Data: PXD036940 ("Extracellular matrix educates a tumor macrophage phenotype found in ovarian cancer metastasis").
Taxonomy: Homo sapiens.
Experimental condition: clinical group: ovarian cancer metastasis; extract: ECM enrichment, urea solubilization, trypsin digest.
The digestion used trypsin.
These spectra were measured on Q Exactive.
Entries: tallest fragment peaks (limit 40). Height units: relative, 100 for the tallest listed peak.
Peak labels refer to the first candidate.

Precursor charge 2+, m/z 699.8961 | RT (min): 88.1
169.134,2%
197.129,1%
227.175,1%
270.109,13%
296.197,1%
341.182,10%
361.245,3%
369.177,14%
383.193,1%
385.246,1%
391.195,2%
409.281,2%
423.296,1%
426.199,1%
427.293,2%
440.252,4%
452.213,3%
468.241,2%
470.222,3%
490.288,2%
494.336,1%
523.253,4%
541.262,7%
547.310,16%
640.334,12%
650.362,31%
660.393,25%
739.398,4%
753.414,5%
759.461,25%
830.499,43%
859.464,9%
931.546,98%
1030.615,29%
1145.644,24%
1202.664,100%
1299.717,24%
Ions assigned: 361.245 y3 +TLK, 490.288 y4 +E, 547.310 y5 +G, 660.393 y6 +L, 759.461 y7 +V, 830.499 y8 +A, 931.546 y9 +T, 1030.615 y10 +V, 1145.644 y11 +N(deam), 1202.664 y12 +G, 1299.717 y13 +P, 650.362 y13²⁺, 197.129 b2 +VP, 369.177 b4 +GN(deam), 468.241 b5 +V, 640.334 b7 +TA, 739.398 b8 +V, 169.134 a2, 341.182 a4, 440.252 a5, 270.109 int PGN(deam), 385.246 int TAVL, 470.222 int PGN(deam)VT, 541.262 int PGN(deam)VTA
Top candidate: VPGN(deam)VTAVLGETLK
Probability: 0.99
Alternative assignments: none in contention
Mods: deamidation on N4 | Theoretical neutral mass: 1397.7766 Da | Precursor error: +0.8 ppm | Intensity explained: 93% | Bonds covered: 11 of 13 | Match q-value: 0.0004 | Protein's organism: Homo sapiens